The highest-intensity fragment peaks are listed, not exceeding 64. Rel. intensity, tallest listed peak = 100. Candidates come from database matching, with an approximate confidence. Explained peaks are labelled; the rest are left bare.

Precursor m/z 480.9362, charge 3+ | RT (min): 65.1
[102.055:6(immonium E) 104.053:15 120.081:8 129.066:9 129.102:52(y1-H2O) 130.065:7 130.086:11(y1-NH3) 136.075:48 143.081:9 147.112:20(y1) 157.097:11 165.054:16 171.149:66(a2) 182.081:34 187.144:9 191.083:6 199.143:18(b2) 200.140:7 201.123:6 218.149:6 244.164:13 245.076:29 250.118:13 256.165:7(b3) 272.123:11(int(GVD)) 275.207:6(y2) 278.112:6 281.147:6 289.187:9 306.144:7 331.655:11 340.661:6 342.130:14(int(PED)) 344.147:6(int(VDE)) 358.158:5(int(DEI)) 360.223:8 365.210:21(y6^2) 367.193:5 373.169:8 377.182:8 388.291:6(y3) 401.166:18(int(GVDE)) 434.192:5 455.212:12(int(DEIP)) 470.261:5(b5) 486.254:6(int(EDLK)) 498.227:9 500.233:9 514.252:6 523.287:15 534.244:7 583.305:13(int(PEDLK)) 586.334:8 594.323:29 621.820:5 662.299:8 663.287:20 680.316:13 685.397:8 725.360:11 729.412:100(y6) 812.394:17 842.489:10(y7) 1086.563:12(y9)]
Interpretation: VVGVDEIPEDLKK, probability 99%
PTMs: none | Elemental formula: C64H109N15O22 | Theoretical neutral mass: 1439.7872 Da | Mass error: -0.3 ppm | Share of listed intensity explained: 47% | Bonds covered: 9 of 12 | Precursor neutral mass: 1439.787 Da | Order not shown by the fragments: P8-D10
Likely interfering peptide: AGAGSATLSMAYAAAK, charge 3, m/z 480.91; its peaks: b2 129.07, y2 218.15, y3 289.19, y4 360.22, y5 523.29, y6 594.32, y7 725.36, y8 812.39

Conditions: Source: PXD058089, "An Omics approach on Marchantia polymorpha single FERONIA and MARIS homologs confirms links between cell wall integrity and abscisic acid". Taxonomy: Marchantia polymorpha. Sample details: run type: fraction series; material: thallus with rhizoids; pooled conditions: Tak-1, Tak-2, Mpfer-1, Mpmri-1; extract: strong cation exchange fractionation; fraction: SCX fraction 6. Protein digestion was performed with trypsin. Measured on Q Exactive Plus (HCD).